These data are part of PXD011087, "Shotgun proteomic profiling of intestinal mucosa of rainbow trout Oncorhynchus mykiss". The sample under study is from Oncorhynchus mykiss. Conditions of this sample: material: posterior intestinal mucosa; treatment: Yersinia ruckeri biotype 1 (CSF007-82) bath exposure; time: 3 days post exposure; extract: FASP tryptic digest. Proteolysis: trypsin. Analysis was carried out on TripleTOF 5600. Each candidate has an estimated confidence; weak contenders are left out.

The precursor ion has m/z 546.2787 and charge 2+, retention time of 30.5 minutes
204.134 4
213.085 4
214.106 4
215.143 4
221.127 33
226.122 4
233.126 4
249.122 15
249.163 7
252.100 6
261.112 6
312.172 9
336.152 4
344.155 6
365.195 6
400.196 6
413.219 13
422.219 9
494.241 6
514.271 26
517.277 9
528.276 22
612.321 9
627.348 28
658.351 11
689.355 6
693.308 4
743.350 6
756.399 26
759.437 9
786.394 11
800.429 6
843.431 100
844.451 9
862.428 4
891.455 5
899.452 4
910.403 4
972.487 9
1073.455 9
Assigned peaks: 312.17 y2 +HR, 413.22 y3 +T, 514.27 y4 +T, 627.35 y5 +L, 756.40 y6 +E, 843.43 y7 +S, 422.22 y7 2+, 249.12 b2 +TF, 336.15 b3 +S, 972.49 y8-H2O, 221.13 a2
Peptide call: TFSELTTHR
Posterior probability: 99%
Not ruled out: none close
Mass error: +1.9 ppm | Bonds covered: 6 of 8 | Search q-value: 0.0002 | Measured neutral mass: 1090.543 Da | Stretches of unproven order: T1-F2, H8-R9